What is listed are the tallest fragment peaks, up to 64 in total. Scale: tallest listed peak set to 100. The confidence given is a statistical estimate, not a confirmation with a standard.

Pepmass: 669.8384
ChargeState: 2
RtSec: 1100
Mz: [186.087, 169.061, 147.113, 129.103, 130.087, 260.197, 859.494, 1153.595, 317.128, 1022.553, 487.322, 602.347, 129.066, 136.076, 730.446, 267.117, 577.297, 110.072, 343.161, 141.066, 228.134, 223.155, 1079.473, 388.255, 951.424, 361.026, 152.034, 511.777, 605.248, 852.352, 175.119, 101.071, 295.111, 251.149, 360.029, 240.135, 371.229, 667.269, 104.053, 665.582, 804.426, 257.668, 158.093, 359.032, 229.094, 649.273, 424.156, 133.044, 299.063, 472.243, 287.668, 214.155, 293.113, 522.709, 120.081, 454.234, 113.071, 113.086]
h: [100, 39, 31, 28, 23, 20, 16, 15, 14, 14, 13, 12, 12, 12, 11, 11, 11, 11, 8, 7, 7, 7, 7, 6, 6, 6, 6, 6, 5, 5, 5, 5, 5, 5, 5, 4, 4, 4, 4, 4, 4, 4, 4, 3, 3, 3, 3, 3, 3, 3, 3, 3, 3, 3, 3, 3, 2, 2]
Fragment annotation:
y1 +K: 147.113
y2 +I: 260.197
y3 +Q: 388.255
y4 +V: 487.322
y5 +D: 602.347
y6 +K: 730.446
y7 +E: 859.494
y8 +Y: 1022.553
y8^2: 511.777
y9 +M: 1153.595
y9^2: 577.297
b2 +GQ: 186.087
b3 +M: 317.128
b7: 852.352
b8 +V: 951.424
b9 +Q: 1079.473
y1-H2O: 129.103
y1-NH3: 130.087
y3-NH3: 371.229
b2-NH3: 169.061
a2: 158.093
int VQ: 228.134
int MY-CO: 267.117
int YE: 293.113
int MY: 295.111
int DVQ: 343.161
int MYE: 424.156
int EKDV: 472.243
immonium Q: 101.071
immonium M: 104.053
immonium Y: 136.076
Suggested sequence: GQMYEKDVQIK - 0.99
Chemical formula: C58H95N15O19S
Monoisotopic mass: 1337.6649 Da
Precursor mass error: -2.0 ppm
Share of listed intensity explained: 78%
Taxon: Salmo salar
Observed mass: 1337.662 Da

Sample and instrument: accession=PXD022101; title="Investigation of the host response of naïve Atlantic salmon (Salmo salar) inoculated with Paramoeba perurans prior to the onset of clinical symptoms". Taxonomy: Salmo salar. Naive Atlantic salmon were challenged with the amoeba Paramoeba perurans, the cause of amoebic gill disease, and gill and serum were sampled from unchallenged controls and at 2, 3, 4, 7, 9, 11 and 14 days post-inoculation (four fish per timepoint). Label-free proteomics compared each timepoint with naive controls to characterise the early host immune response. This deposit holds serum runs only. Recorded for this sample: material: blood serum. Enzymatic digestion was performed using trypsin. How were the spectra acquired? On Q Exactive, using HCD.